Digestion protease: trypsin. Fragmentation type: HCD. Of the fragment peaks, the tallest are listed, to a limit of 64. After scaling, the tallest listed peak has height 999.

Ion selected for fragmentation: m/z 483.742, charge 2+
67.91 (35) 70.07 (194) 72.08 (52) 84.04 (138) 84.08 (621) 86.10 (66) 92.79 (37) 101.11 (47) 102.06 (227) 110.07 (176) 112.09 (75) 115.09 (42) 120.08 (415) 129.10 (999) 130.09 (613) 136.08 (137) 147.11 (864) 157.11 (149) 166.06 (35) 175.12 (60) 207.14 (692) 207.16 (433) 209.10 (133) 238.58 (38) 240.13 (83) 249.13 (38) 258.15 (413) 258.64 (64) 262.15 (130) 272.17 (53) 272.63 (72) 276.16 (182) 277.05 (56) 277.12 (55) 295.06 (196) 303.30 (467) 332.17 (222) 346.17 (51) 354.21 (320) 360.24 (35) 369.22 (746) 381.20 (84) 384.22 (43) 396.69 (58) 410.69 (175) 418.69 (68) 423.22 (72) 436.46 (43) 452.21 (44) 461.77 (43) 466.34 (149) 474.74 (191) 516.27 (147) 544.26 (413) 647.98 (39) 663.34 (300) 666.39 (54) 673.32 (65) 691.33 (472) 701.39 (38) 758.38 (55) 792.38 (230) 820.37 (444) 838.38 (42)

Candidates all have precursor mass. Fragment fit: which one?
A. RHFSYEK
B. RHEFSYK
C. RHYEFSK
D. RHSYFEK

RHSYFEK, choice D.

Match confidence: 95%
What each peak is: y1 = 147.11, y2 = 276.16, y3 = 423.22, y5 = 673.32, b3 = 381.20, b4 = 544.26, b4++ = 272.63, b5 = 691.33, b5++ = 346.17, b6 = 820.37, b6++ = 410.69, y1-H2O = 129.10, y1-NH3 = 130.09, y2-H2O = 258.15, a4 = 516.27, a5 = 663.34, a6 = 792.38, precursor-H2O++ = 474.74, internal FE-CO = 249.13, internal FE = 277.12, imm. E-H2O = 84.04, imm. K-NH3 = 84.08, imm. K = 101.11, imm. E = 102.06, imm. H = 110.07, imm. R-NH3 = 112.09, imm. F = 120.08, imm. Y = 136.08